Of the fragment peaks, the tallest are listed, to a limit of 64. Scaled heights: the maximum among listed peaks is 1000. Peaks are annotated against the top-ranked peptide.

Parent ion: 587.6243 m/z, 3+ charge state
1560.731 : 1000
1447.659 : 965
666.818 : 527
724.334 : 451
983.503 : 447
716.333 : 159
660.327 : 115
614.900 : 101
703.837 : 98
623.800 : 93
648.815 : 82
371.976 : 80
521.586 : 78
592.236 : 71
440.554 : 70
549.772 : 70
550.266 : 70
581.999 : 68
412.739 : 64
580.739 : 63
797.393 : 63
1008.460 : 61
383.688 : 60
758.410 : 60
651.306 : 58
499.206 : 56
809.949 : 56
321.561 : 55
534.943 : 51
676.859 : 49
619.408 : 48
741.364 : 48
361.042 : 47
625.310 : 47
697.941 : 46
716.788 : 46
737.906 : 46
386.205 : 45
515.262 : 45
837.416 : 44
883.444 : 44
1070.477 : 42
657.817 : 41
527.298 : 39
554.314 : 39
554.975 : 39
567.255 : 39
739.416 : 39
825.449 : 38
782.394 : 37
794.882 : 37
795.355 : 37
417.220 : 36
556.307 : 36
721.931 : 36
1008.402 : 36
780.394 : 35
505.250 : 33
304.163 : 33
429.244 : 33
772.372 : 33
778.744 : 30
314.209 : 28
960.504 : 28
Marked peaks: 304.163 y(2) +ER | 554.314 y(4) +HI | 825.449 y(6) +RD | 983.503 y(8) +TG | 549.772 y(9)^2 +D | 666.818 y(11)^2 +SF | 1447.659 y(12) +D | 724.334 y(12)^2 | 1560.731 y(13) +I | 837.416 y(14)^2 +L | 314.209 b(3) +SLI | 657.817 y(11)-H2O^2 | 772.372 y(13)-NH3^2
Interpretation: SLIDSFDTGRDHIER [99%]
Modified residues: none
Elemental formula: C74H117N23O27
Backbone bonds with an ion: 9 of 14
Protein: TldD protein, hypothetical (BruAb1_0487, Q57EQ2)
Residues: 3-17
Taxon: Brucella abortus
Order taken from the database: S5-F6, T8-G9, R10-D11, H12-I13, E14-R15

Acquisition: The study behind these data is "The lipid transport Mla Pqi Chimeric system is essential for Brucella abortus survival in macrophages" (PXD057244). In terms of species, the sample is from Brucella abortus. Sample conditions: material: cell lysate; extract: Strep-tag affinity pull-down of MpcA (MagStrep XT beads). The proteins underwent trypsin digestion. Acquisition was done on timsTOF Pro.